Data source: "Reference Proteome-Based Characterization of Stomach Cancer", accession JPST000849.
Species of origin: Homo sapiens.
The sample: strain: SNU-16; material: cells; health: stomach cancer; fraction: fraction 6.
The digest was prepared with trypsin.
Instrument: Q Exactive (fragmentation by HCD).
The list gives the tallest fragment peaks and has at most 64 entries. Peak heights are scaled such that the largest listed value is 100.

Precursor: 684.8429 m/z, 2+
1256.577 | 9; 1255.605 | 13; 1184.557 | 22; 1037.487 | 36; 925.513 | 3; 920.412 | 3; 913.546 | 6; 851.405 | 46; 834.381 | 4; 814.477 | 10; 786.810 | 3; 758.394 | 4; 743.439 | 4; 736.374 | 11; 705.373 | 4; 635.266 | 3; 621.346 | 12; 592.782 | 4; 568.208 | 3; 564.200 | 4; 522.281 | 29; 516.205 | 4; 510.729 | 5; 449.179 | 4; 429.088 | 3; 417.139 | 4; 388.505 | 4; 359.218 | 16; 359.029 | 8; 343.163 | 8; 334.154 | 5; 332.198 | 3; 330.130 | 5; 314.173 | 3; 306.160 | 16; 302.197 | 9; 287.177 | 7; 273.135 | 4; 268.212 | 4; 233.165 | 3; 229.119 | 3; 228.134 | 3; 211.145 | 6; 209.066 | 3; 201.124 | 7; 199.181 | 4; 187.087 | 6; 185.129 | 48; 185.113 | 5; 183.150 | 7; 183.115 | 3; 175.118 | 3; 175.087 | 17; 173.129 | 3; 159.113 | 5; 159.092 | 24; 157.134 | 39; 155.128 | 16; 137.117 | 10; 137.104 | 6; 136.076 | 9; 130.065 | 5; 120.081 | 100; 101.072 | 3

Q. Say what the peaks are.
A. 155.128 [y(1) +K[+8.0142]]; 302.197 [y(2) +F]; 359.218 [y(3) +G]; 522.281 [y(4) +Y]; 621.346 [y(5) +V]; 736.374 [y(6) +D]; 851.405 [y(7) +D]; 1037.487 [y(8) +W]; 1184.557 [y(9) +F]; 592.782 [y(9)++]; 1255.605 [y(10) +A]; 185.129 [b(2) +IA]; 332.198 [b(3) +F]; 137.117 [y(1)-H2O]; 834.381 [y(7)-NH3]; 510.729 [y(8)-NH3++]; 157.134 [a(2)]; 306.160 [int. FW-CO]; 330.130 [int. DDV]; 334.154 [int. FW]; 417.139 [int. WDD]; 120.081 [imm F]; 136.076 [imm Y]; 159.092 [imm W]

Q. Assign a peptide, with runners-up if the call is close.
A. IAFWDDVYGFK[+8.0142]
Reliability: confident
Other candidates: -

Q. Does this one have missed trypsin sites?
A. None were missed.

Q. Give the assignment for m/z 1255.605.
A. The peak at m/z 1255.605 is the ion y(10), which here means the last 10 residues (AFWDDVYGFK), charge 1+.

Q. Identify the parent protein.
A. Protein arginine N-methyltransferase 3 (PRMT3, O60678), residues 380 to 390.

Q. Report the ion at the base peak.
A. m/z 120.081 represents imm F, namely the immonium ion of phenylalanine.